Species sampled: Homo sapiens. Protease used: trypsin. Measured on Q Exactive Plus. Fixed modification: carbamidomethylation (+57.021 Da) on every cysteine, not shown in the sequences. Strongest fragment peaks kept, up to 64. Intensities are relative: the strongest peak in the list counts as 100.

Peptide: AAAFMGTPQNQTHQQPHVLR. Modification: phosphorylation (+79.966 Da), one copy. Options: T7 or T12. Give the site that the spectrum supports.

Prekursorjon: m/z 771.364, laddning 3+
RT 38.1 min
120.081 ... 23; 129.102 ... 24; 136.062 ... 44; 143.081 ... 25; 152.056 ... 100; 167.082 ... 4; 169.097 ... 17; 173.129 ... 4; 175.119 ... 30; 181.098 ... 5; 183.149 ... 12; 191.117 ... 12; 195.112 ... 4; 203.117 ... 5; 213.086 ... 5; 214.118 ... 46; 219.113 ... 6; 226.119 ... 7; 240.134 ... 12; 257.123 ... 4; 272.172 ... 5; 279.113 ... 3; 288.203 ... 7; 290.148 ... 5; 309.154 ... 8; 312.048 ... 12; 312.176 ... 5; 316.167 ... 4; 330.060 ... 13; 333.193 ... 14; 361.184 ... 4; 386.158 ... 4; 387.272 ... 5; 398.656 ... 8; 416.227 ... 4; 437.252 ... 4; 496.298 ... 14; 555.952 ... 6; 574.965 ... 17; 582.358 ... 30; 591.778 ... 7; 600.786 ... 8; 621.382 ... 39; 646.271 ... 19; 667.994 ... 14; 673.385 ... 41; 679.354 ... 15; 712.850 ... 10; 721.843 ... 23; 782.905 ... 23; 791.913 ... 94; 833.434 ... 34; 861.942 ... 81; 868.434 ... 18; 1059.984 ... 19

So it is T7: AAAFMGT[Phospho]PQNQTHQQPHVLR. Compatible with y11 2+ at 679.354 and y13 2+ at 791.913: T7. Not compatible: T12.

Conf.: 98%
Marked peaks: 120.08 immonium F; 143.08 b2; 175.12 y1; 191.12 internal AF-CO; 214.12 b3; 219.11 internal AF; 226.12 internal PQ; 257.12 internal QQ; 279.11 internal FM; 288.20 y2; 290.15 internal AAF; 333.19 a4; 361.18 b4; 387.27 y3; 621.38 y5; 679.35 y11 2+; 782.91 y13-H2O 2+; 791.91 y13 2+; 833.43 y14-H3PO4 2+; 861.94 y15-H3PO4 2+